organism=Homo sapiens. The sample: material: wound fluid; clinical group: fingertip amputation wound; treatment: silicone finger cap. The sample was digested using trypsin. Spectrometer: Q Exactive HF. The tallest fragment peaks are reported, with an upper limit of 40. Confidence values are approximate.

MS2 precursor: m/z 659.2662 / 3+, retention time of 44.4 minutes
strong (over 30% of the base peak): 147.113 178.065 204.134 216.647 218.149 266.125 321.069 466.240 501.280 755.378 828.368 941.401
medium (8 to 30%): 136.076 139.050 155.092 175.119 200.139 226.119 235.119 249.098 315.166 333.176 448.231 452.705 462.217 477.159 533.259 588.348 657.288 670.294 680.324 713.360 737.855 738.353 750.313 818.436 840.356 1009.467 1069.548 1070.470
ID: C(cam)C(cam)K(fo)ADDKETC(cam)FAEEGK (highly likely, 90%)
PTMs: carbamidomethylation on C1, carbamidomethylation on C2, formylation on K3 and carbamidomethylation on C10 | Formula: C78H122N22O32S3 | Precursor error: +0.5 ppm | Share of listed intensity explained: 34% | Backbone bonds with an ion: 11 of 15 | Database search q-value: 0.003 | Protein: Albumin (ALB, P02768) | Organism: Homo sapiens | Precursor neutral mass: 1974.777 Da | Stretches of unproven order: A4-D5, D6-E8
Peak labels: 941.401 is y8 | 147.113 is y1 | 321.069 is b2 | 828.368 is y14++ | 204.134 is y2 | 533.259 is y5 | 840.356 is y7 | 680.324 is y6 | 477.159 is b3 | 333.176 is y3 | 657.288 is y11++ | 315.166 is y3-H2O | 750.313 is y13++ | 462.217 is y4